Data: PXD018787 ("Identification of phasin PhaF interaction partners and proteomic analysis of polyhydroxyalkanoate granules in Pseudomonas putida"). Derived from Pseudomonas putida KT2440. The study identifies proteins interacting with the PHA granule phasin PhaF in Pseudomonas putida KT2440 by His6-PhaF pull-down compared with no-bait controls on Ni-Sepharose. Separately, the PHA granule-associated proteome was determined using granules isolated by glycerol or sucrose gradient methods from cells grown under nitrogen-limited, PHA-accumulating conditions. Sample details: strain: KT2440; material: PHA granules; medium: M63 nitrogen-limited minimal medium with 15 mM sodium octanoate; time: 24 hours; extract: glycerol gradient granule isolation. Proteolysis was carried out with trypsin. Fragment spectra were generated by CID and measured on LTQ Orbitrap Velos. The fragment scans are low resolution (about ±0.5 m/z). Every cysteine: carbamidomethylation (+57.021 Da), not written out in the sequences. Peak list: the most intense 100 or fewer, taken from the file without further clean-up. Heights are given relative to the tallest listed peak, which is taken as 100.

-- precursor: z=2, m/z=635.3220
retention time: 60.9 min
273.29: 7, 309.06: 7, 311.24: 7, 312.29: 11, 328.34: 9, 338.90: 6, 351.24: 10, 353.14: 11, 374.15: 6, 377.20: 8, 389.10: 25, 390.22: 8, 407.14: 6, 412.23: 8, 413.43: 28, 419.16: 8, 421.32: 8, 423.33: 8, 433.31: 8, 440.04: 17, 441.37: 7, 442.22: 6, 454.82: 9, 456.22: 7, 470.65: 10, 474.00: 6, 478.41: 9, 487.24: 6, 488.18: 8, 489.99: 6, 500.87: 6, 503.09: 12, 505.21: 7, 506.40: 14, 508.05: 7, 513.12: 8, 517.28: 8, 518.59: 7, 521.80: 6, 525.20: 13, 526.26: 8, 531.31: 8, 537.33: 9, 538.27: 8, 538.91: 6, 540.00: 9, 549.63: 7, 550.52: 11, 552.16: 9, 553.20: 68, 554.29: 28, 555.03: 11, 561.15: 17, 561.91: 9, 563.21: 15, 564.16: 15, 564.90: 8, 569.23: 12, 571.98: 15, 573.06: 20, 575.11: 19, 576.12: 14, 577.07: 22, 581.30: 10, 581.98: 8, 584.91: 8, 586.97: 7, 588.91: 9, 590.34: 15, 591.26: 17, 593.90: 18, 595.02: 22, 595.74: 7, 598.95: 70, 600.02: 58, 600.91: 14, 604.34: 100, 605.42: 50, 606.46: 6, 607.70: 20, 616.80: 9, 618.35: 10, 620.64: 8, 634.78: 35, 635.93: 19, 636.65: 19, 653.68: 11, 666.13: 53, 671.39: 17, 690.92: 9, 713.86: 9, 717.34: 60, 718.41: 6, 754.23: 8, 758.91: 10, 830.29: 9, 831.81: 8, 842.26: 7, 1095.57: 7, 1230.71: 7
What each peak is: y3 at 389.10; y3+i at 390.22; a4 at 412.23; b4 at 440.04; y4 at 517.28; a5 at 525.20; b5 at 553.20; b5+i at 554.29; y5 at 604.34; y5+i at 605.42; b6 at 666.13; y6 at 717.34; y6+i at 718.41; y7 at 830.29; b10 at 1095.57
Interpretation: [Gln->pyro-Glu]-QVNDIISQVDR
Estimated confidence: near certain
Mods: cyclisation to pyroglutamate on the N-terminus
Elemental formula: C53H88N16O20
Theoretical neutral mass: 1268.6361 Da
Error: -5.2 ppm
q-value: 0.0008
Protein's organism: Pseudomonas putida
Order not fixed by the main ion series: Q1-D4, V9-D10